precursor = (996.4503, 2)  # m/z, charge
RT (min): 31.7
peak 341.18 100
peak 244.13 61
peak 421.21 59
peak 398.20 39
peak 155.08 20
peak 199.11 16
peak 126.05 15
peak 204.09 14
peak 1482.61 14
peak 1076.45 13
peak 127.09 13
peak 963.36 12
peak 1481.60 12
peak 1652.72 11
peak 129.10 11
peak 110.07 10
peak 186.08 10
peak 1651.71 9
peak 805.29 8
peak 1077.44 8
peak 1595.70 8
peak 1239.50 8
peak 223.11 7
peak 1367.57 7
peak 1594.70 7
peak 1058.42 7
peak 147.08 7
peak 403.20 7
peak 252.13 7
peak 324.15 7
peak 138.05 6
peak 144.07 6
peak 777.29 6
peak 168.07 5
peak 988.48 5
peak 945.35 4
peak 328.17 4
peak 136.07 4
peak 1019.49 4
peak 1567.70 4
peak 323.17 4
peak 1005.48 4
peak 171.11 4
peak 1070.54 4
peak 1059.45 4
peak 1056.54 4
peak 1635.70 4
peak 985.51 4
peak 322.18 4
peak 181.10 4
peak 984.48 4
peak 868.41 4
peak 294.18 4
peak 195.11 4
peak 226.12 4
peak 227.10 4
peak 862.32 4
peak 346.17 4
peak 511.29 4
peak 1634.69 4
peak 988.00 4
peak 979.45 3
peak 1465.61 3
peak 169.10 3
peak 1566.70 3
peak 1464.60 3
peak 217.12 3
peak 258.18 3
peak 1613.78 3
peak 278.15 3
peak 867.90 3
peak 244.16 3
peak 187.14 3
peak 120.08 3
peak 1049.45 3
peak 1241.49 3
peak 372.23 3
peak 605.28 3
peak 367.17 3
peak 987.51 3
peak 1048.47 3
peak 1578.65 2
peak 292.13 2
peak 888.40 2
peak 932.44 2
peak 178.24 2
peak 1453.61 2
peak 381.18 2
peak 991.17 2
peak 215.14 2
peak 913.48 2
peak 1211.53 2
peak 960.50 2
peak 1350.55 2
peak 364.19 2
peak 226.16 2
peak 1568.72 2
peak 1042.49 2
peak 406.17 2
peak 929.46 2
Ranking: {"DMNSYGHGTIYQNIGPPQ": "99%"}
Modified residues: none
Elemental formula: C86H126N24O29S
Calculated mass: 1990.8843 Da
Error: +0.9 ppm
Matched intensity: 60%
Bonds covered: 11 of 17
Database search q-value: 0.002
From protein: LOW QUALITY PROTEIN: spectrin beta chain, non-erythrocytic 1-like (LOC103510935, A0A3Q0IWI8)
Taxon: Diaphorina citri
Residues the ladder does not order: D1-H7
Marked peaks: 110.07 is H immonium; 127.09 is internal GP-28; 136.07 is Y immonium; 147.08 is y1; 155.08 is internal GP; 171.11 is internal IG; 187.14 is internal TI-28; 195.11 is internal PP; 215.14 is internal TI; 226.12 is y2-18; 227.10 is y2-17; 244.13 is y2; 252.13 is internal GPP; 292.13 is internal YQ; 323.17 is y3-18; 324.15 is y3-17; 341.18 is y3; 381.18 is y4-17; 398.20 is y4; 406.17 is internal YQN; 511.29 is y5; 805.29 is b7; 862.32 is b8; 945.35 is b9-18; 963.36 is b9; 1058.42 is b10-18; 1076.45 is b10; 1239.50 is b11; 1350.55 is b12-17; 1367.57 is b12; 1453.61 is a13; 1464.60 is b13-17; 1465.61 is b13-17 isotope; 1481.60 is b13; 1482.61 is b13 isotope; 1566.70 is a14; 1567.70 is a14 isotope; 1594.70 is b14; 1595.70 is b14 isotope; 1613.78 is y15-18; 1634.69 is b15-17; 1635.70 is b15-17 isotope; 1651.71 is b15; 1652.72 is b15 isotope

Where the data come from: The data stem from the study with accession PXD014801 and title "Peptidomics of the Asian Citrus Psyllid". The sample was obtained from Diaphorina citri. Proteolytic digestion was not part of the sample preparation. Spectra were acquired on Orbitrap Fusion Lumos.